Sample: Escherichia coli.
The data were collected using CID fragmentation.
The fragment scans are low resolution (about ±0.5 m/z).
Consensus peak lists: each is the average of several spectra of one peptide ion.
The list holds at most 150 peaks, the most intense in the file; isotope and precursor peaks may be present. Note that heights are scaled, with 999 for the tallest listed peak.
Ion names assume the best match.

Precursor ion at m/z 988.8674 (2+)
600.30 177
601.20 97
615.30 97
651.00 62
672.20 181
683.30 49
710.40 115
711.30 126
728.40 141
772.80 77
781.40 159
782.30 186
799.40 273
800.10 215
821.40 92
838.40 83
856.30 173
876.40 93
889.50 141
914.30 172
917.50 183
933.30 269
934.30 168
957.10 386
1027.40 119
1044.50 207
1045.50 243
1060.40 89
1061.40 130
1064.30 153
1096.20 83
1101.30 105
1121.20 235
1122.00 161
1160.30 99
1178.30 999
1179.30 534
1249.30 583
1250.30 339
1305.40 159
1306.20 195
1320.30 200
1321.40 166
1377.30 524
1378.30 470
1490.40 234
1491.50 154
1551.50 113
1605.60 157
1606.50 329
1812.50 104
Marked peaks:
b6 600.30
y6 615.30
y7 672.20
b8-H2O 710.40
b8-NH3 711.30
b8 728.40
b9-H2O 781.40
b9-NH3 782.30
b9 799.40
b10-H2O 838.40
b10 856.30
y9 876.40
y10 933.30
y10+i 934.30
b12-NH3 1027.40
b12 1044.50
y11 1064.30
b13 1101.30
y12 1121.20
y12+i 1122.00
y13 1178.30
y13+i 1179.30
y14 1249.30
y14+i 1250.30
b15 1305.40
y15 1320.30
y15+i 1321.40
y16 1377.30
y16+i 1378.30
y17 1490.40
y17+i 1491.50
y18 1605.60
b19-NH3 1606.50
Best candidate: NDAADLGAAGGMGGM(ox)GGM(ox)GGM(ox)M
Confidence: fairly high
PTMs: oxidation on M15, oxidation on M18 and oxidation on M21; Share of listed intensity explained: 76%; Protein: Chaperonin GroEL (groEL, P0A6F5); Species: Escherichia coli